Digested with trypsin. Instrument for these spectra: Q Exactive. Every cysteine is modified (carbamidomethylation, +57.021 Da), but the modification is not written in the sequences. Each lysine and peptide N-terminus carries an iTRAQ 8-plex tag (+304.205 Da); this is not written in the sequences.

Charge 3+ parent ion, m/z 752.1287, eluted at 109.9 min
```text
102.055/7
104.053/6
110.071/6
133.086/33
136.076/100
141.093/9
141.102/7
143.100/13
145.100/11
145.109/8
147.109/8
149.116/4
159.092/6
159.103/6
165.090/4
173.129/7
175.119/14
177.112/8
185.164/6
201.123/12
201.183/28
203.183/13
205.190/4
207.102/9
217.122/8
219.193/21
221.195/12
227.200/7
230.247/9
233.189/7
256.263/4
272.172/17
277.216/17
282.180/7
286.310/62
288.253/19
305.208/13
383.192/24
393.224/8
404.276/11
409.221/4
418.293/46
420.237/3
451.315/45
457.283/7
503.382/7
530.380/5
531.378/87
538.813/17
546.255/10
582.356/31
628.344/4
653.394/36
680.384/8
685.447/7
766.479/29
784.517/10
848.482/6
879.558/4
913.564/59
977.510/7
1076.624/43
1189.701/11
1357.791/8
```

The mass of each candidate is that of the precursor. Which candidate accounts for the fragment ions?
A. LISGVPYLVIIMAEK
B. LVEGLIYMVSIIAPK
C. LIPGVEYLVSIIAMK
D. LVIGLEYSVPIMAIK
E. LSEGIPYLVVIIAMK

Choice C, LIPGVEYLVSIIAMK. The counts of b and y ions that match are 3 for A, 2 for B, 12 for C, 4 for D and 6 for E.

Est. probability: 99%
Peak annotations:
* 451.315 = y1
* 582.356 = y2
* 653.394 = y3
* 766.479 = y4
* 879.558 = y5
* 418.293 = b1
* 531.378 = b2
* 685.447 = b4
* 784.517 = b5
* 913.564 = b6
* 1076.624 = b7
* 1189.701 = b8
* 1357.791 = b10-H2O
* 503.382 = a2
* 173.129 = internal SI-CO
* 201.123 = internal SI
* 383.192 = internal PGVE
* 546.255 = internal PGVEY
* 102.055 = E immonium
* 104.053 = M immonium
* 136.076 = Y immonium
* 305.208 = cleaved tag